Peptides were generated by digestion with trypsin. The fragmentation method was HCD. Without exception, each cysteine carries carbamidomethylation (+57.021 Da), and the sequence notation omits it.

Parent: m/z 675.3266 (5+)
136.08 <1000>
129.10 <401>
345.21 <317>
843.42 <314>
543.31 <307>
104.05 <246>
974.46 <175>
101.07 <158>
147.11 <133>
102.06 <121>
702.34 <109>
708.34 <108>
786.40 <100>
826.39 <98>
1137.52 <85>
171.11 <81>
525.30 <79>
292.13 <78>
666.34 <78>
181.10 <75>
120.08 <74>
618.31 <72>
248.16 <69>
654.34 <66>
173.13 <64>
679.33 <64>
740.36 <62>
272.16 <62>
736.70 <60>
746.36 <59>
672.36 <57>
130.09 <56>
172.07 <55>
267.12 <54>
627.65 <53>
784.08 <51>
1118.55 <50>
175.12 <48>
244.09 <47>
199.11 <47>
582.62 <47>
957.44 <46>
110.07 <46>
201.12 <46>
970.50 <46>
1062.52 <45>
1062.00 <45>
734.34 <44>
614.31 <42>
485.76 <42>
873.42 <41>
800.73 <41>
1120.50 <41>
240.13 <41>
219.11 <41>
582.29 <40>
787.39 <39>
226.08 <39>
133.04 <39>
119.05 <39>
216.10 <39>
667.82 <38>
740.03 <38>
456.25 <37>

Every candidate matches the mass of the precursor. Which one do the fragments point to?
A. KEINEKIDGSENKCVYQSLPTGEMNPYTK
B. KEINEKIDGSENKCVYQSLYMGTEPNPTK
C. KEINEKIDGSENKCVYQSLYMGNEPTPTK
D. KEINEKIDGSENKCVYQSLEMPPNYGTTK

It is C, KEINEKIDGSENKCVYQSLYMGNEPTPTK. Tally of matched b and y ions: 10 for A, 14 for B, 17 for C and 10 for D.

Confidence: firm
Annotated peaks: imm. Q 101.07 | imm. E 102.06 | imm. M 104.05 | y1-H2O 129.10 | y1-NH3 130.09 | imm. C(cam) 133.04 | imm. Y 136.08 | y1 147.11 | int(PT-CO) 171.11 | int(GN) 172.07 | int(SL-CO) 173.13 | int(PT-H2O) 181.10 | int(PT) 199.11 | int(SL) 201.12 | int(QS) 216.10 | int(NE-H2O) 226.08 | b2-H2O 240.13 | int(NE) 244.09 | y2 248.16 | y5 2+ 272.16 | int(YQ) 292.13 | y3 345.21 | b8 2+ 485.76 | y5-H2O 525.30 | y5 543.31 | b15 3+ 582.29 | b15 3+ 13C 582.62 | b5 614.31 | y6-H2O 654.34 | y6 672.36 | b12 2+ 679.33 | b18 3+ 708.34 | y7 786.40 | y8-NH3 826.39 | y8 843.42 | y9-NH3 957.44 | y9 974.46 | b18 2+ 1062.00 | b19 2+ 1118.55 | y10-NH3 1120.50 | y10 1137.52